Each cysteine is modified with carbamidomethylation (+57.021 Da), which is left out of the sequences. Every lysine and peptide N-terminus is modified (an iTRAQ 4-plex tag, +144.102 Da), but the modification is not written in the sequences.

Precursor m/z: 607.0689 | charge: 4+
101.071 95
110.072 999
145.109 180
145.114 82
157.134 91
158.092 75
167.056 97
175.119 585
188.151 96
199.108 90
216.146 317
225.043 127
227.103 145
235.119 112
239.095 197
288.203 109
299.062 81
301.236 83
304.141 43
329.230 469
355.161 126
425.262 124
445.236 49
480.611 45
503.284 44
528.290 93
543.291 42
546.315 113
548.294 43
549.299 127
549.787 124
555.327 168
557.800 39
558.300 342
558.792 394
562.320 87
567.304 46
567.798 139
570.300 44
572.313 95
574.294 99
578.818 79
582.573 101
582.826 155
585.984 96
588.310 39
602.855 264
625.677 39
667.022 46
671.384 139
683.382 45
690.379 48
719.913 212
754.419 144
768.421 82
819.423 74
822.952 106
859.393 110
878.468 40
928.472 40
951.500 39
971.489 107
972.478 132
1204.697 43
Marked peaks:
m/z 110.072: imm H
m/z 175.119: y1
m/z 329.230: b2
m/z 216.146: b1
m/z 602.855: y8++
m/z 719.913: y10++
m/z 145.109: tag ion
m/z 555.327: b4
m/z 582.826: parent-H3PO4++++ 13C
m/z 227.103: internal PE
m/z 754.419: y11-H3PO4++
m/z 671.384: y9++
m/z 355.161: internal PEQ
m/z 425.262: y3
m/z 546.315: y7++
m/z 235.119: internal PH
m/z 288.203: y2
m/z 822.952: y12-H3PO4++
m/z 582.573: parent-H3PO4++++
m/z 188.151: a1
m/z 101.071: imm Q
m/z 199.108: internal PE-CO
m/z 562.320: y4
m/z 301.236: a2
m/z 158.092: y1-NH3
m/z 819.423: y6
m/z 445.236: b7-H3PO4++
m/z 690.379: y5
m/z 683.382: b5
m/z 1204.697: y8
m/z 951.500: y14-H3PO4++
Suggested sequence: AIPEQHS(ph)PHLKEQHHIR (confidence 99%)
Mods: phosphorylation on S7
Theoretical neutral mass: 2424.2419 Da
Cleavages seen: 14 of 16
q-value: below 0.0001
Protein: Nuclear receptor corepressor 2 (Ncor2, Q9WU42)
Residues: 1303-1319
Precursor neutral mass: 2424.246 Da

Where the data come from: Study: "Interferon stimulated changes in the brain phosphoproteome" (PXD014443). The sample was prepared from Mus musculus. The protease here was trypsin. Acquisition was done on Q Exactive.